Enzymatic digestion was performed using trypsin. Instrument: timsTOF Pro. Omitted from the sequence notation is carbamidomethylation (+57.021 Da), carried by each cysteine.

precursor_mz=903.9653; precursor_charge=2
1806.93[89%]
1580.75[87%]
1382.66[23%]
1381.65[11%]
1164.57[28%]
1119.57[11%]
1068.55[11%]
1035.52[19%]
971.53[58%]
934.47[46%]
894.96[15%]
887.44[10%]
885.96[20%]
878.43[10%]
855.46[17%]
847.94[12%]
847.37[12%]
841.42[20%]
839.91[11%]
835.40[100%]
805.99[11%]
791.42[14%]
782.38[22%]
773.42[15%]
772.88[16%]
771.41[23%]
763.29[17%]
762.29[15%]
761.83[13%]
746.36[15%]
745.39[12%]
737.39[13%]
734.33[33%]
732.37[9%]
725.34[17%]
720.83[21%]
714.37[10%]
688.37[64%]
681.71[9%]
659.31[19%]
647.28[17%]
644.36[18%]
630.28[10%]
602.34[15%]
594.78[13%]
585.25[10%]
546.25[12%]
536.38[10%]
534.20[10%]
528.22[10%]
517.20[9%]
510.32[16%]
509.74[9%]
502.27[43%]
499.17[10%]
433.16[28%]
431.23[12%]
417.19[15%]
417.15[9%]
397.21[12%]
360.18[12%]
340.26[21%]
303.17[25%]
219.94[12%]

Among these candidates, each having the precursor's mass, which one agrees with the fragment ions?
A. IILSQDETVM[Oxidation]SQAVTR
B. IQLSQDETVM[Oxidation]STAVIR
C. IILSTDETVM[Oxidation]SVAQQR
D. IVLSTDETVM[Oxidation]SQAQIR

Answer: C

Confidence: near certain
Annotated peaks: [(303.17, "y2"), (340.26, "b3"), (417.19, "internal-LSTD"), (431.23, "y3"), (433.16, "internal-STDE"), (502.27, "y4"), (509.74, "y9-NH3^2"), (510.32, "b5-H2O"), (688.37, "y6"), (725.34, "y13-H2O^2"), (734.33, "y13^2"), (782.38, "y14-NH3^2"), (835.40, "y7"), (855.46, "b8-H2O"), (894.96, "precursor-H2O^2"), (934.47, "y8"), (971.53, "y9-CH4SO"), (1035.52, "y9"), (1119.57, "b10"), (1164.57, "y10"), (1580.75, "y14")]